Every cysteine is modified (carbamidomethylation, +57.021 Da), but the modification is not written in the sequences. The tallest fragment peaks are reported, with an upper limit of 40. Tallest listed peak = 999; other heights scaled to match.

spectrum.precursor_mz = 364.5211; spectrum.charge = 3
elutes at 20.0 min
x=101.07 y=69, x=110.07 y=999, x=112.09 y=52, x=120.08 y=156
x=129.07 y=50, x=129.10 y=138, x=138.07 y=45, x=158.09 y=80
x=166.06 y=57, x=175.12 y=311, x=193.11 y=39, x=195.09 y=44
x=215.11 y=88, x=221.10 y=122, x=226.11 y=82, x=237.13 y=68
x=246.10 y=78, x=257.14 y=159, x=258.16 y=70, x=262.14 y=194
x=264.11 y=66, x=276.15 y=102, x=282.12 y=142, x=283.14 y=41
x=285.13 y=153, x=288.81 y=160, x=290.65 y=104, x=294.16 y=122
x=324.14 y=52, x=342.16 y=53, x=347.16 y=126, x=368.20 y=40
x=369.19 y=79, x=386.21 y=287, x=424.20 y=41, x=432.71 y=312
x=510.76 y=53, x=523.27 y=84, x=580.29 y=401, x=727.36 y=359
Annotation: 175.12 [y1+ +R]; 258.16 [y2+ +T[Dehydrated]]; 386.21 [y3+ +Q]; 523.27 [y4+ +H]; 262.14 [y4++]; 580.29 [y5+ +G]; 290.65 [y5++]; 727.36 [y6+ +F]; 432.71 [y7++ +H]; 288.81 [y7+++]; 510.76 [y9++ +GV]; 129.07 [b2+ +AG]; 158.09 [y1-NH3+]; 368.20 [y3-H2O+]; 369.19 [y3-NH3+]; 424.20 [y7-NH3++]; 101.07 [a2+]; 195.09 [int(GH)]; 237.13 [int(VH)]; 257.14 [int(HF-CO)]; 285.13 [int(HF)]; 294.16 [int(GVH)]; 342.16 [int(HFG)]; 110.07 [H immonium]; 112.09 [R-NH3 immonium]; 120.08 [F immonium]
Putative peptide: AGVHFGHQT[Dehydrated]R
ID confidence: 0.90
Also possible: none close
Modified residues: dehydration on T9
Formula: C48H70N18O12
Precursor error: -0.5 ppm
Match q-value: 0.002
Neutral mass: 1090.541 Da
Stretches of unproven order: none

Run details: The digestion used trypsin. Tandem mass spectra were obtained on Q Exactive HF by means of HCD fragmentation.